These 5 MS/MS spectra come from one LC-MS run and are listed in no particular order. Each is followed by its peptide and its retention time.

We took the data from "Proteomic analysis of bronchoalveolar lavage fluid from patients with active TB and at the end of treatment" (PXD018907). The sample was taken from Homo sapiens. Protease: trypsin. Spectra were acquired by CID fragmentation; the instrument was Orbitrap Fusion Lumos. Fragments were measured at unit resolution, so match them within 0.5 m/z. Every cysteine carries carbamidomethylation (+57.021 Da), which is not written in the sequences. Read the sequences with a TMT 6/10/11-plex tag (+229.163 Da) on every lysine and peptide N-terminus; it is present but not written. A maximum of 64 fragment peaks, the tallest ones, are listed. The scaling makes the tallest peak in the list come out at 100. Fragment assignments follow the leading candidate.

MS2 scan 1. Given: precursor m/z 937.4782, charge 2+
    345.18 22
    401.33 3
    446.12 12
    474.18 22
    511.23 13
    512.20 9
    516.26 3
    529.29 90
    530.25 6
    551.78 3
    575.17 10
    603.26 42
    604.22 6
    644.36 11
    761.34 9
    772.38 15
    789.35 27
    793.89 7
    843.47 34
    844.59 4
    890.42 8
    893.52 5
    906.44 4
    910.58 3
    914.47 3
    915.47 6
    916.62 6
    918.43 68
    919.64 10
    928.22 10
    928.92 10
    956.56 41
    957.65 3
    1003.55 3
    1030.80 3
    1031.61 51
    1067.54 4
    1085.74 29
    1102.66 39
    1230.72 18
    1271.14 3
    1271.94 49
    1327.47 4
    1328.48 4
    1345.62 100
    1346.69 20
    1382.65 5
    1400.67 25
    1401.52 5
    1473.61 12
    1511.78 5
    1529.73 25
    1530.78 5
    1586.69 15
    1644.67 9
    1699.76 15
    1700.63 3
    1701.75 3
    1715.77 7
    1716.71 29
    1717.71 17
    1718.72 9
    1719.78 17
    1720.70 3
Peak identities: 401.33 y3 +LIR | 529.29 y4 +Q | 644.36 y5 +D | 772.38 y6 +Q | 843.47 y7 +A | 956.56 y8 +L | 1085.74 y9 +E | 1400.67 y11 +EW | 1529.73 y12 +E | 345.18 b1 +D | 474.18 b2 +E | 603.26 b3 +E | 789.35 b4 +W | 918.43 b5 +E | 1031.61 b6 +L | 1102.66 b7 +A | 1345.62 b9 +QD | 1473.61 b10 +Q | 1586.69 b11 +L | 1699.76 b12 +I | 511.23 y4-H2O | 1067.54 y9-H2O | 1382.65 y11-H2O | 1511.78 y12-H2O | 1327.47 b9-H2O | 1328.48 b9-NH3 | 446.12 a2 | 575.17 a3 | 761.34 a4 | 890.42 a5 | 1003.55 a6 | 928.22 prec-H2O++ | 530.25 y4 isotope | 604.22 b3 isotope | 844.59 y7 isotope | 957.65 y8 isotope | 1346.69 b9 isotope | 1401.52 y11 isotope | 1530.78 y12 isotope | 1700.63 b12 isotope
Putative IDs:
1) DEEWELAQDQLIR | 0.99
Recorded at 83.5 min

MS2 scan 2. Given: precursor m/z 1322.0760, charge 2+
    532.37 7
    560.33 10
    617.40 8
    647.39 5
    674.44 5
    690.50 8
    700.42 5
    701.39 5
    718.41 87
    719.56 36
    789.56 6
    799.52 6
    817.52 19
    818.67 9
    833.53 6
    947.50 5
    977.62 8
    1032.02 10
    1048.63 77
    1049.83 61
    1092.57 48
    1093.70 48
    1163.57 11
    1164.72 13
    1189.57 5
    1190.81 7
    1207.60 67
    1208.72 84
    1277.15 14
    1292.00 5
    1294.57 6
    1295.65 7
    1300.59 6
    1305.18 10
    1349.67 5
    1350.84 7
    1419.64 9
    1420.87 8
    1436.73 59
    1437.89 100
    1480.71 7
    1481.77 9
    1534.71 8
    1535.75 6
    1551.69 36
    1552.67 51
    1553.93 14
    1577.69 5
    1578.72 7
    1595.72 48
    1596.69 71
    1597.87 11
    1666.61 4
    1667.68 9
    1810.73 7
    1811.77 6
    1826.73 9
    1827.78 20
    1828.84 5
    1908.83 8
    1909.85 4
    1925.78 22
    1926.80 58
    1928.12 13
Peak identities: 647.39 y5 | 833.53 y7 +DA | 947.50 y8 +N | 1048.63 y9 +T | 1163.57 y10 +D | 1349.67 y11 +W | 1436.73 y12 +S | 1551.69 y13 +D | 1666.61 y14 +D | 1826.73 y15 +C | 1925.78 y16 +V | 560.33 b3 +GSW | 617.40 b4 +G | 817.52 b6 +TV | 977.62 b7 +C | 1092.57 b8 +D | 1207.60 b9 +D | 1294.57 b10 +S | 1480.71 b11 +W | 1595.72 b12 +D | 1810.73 b14 +TN | 1419.64 y12-NH3 | 1534.71 y13-NH3 | 799.52 b6-H2O | 1189.57 b9-H2O | 1577.69 b12-H2O | 1578.72 b12-NH3 | 532.37 a3 | 690.50 a5 | 789.56 a6 | 718.41 y6 or b5 | 1908.83 b15-NH3 or y16-NH3 | 818.67 b6 isotope | 1049.83 y9 isotope | 1535.75 y13-NH3 isotope | 1811.77 b14 isotope
Putative IDs:
1) GSWGTVCDDSWDTNDANVVCR | 0.99
Recorded at 78.3 min

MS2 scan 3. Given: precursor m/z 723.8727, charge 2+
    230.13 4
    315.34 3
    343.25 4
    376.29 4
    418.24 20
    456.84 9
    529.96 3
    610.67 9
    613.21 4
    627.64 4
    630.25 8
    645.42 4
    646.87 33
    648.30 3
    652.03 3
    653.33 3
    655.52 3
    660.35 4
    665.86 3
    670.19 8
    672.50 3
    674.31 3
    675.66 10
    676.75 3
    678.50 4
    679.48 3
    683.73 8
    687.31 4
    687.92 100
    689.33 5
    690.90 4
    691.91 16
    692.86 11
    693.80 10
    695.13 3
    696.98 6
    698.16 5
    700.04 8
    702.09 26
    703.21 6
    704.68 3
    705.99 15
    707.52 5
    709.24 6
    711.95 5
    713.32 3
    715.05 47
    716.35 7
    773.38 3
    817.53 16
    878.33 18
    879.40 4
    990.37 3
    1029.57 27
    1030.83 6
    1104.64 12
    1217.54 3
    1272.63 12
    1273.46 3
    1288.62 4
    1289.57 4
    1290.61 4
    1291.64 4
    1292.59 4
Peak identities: 418.24 y3 +QDR | 630.25 y5 +PD | 990.37 y9 | 1104.64 y10 +N | 343.25 b1 +I | 645.42 b4 +NST | 716.35 b5 +A | 817.53 b6 +T | 1029.57 b8 +PD | 1272.63 b10 +QD | 613.21 y5-NH3 | 713.32 y6-H2O | 315.34 a1 | 715.05 prec-H2O++ | 1273.46 b10 isotope
Putative IDs:
1) INSTATPDQDR | 0.99
Recorded at 38.3 min

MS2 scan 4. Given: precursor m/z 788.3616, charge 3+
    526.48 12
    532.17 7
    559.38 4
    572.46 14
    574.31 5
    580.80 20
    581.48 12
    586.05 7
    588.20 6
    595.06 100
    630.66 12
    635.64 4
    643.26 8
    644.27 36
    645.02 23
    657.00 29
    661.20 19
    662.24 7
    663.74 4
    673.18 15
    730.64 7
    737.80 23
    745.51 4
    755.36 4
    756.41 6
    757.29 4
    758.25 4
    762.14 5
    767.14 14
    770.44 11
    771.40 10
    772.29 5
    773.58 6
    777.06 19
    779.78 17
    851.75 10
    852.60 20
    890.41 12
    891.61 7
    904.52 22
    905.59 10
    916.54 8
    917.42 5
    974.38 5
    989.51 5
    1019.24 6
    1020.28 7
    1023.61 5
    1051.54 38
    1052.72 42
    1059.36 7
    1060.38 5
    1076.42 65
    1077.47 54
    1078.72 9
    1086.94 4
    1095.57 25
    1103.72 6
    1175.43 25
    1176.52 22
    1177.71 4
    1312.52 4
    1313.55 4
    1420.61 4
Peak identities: 532.17 y4 | 661.20 y5 +E | 890.41 y7 +ND | 1076.42 y9 +GE | 1175.43 y10 +V | 588.20 y10++ | 1312.52 y11 +H | 657.00 y11++ | 974.38 y17++ | 574.31 b4 | 904.52 b7 +SEN | 1051.54 b8 +F | 526.48 b8++ | 595.06 b9++ +H | 644.27 b10++ +V | 737.80 b12++ +GE | 916.54 b15++ +NDE | 758.25 y6-H2O | 673.18 b11++ or y18-H2O+++ | 851.75 y14++ or b14++ | 662.24 y5 isotope | 905.59 b7 isotope | 1077.47 y9 isotope | 1176.52 y10 isotope | 1313.55 y11 isotope
Putative IDs:
1) VSASSENFHVGENDENQDR | 0.99
Recorded at 47.3 min

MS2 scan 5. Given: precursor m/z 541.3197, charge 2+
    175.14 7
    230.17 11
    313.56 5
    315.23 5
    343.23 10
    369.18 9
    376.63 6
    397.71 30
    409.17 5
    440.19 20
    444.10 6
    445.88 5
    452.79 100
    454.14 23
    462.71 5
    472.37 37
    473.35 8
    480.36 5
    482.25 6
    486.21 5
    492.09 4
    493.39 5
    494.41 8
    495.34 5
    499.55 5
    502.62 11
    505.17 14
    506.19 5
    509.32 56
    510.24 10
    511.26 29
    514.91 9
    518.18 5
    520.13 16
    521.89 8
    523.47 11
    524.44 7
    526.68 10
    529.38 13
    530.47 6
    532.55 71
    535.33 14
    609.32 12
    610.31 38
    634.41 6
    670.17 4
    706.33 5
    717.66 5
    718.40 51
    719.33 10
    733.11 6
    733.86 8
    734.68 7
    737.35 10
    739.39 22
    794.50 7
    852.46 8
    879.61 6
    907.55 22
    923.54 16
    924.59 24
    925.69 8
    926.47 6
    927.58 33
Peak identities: 175.14 y1 +R | 610.31 y5 | 739.39 y6 +E | 343.23 b1 +L | 472.37 b2 +E | 609.32 b3 +H | 737.35 b4 +Q | 369.18 b4++ | 794.50 b5 +G | 397.71 b5++ | 907.55 b6 +I | 315.23 a1 | 532.55 prec-H2O++
Putative IDs:
1) LEHQGIR | 0.99
Recorded at 30.3 min